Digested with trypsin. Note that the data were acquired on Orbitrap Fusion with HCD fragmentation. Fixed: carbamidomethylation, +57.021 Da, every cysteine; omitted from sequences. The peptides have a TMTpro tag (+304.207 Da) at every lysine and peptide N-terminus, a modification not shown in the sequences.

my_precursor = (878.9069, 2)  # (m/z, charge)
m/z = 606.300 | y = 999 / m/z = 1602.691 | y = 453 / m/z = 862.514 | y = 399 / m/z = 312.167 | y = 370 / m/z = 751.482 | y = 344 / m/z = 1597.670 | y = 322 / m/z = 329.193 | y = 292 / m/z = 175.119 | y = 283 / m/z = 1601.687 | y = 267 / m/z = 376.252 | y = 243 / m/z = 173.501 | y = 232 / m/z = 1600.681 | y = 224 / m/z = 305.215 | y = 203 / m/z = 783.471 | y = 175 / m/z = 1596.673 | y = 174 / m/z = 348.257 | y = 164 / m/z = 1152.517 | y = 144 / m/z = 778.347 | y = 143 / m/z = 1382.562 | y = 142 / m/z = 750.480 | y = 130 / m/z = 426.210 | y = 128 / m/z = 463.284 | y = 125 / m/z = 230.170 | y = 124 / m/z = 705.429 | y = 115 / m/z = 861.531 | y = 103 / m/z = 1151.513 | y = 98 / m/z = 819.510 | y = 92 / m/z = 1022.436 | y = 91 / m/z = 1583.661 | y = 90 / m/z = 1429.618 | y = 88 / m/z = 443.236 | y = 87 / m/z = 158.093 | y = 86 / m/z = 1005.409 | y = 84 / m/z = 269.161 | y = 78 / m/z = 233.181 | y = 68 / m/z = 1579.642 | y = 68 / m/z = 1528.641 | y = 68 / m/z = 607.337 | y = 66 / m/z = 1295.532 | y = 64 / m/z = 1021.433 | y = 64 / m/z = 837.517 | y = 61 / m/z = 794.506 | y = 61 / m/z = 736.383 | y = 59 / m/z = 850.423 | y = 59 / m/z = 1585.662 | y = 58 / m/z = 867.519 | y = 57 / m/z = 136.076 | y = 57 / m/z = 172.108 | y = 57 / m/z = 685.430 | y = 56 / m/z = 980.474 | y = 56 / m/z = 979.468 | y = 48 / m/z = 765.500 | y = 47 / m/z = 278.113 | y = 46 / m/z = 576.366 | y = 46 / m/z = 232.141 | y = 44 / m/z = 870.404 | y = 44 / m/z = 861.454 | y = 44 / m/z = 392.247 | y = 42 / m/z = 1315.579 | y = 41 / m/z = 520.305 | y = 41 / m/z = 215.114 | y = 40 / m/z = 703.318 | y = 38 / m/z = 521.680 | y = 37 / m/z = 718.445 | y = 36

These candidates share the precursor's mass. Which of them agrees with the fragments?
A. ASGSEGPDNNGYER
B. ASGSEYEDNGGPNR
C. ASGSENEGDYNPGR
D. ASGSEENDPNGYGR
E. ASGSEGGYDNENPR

Option C. Matched b and y ions: 7 for A, 8 for B, 15 for C, 10 for D and 8 for E.

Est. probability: 99%
Fragment matches:
* 136.076 = Imm-Y
* 158.093 = y1-NH3
* 175.119 = y1
* 215.114 = y2-NH3
* 232.141 = y2
* 278.113 = internal YN
* 305.215 = tag ion
* 312.167 = y3-NH3
* 329.193 = y3
* 348.257 = a1
* 376.252 = b1
* 426.210 = y4-NH3
* 443.236 = y4
* 463.284 = b2
* 520.305 = b3
* 606.300 = y5
* 607.337 = b4
* 703.318 = y6-H2O
* 736.383 = b5
* 778.347 = y7
* 850.423 = b6
* 979.468 = b7
* 980.474 = b7 M+1
* 1021.433 = y9
* 1151.513 = b9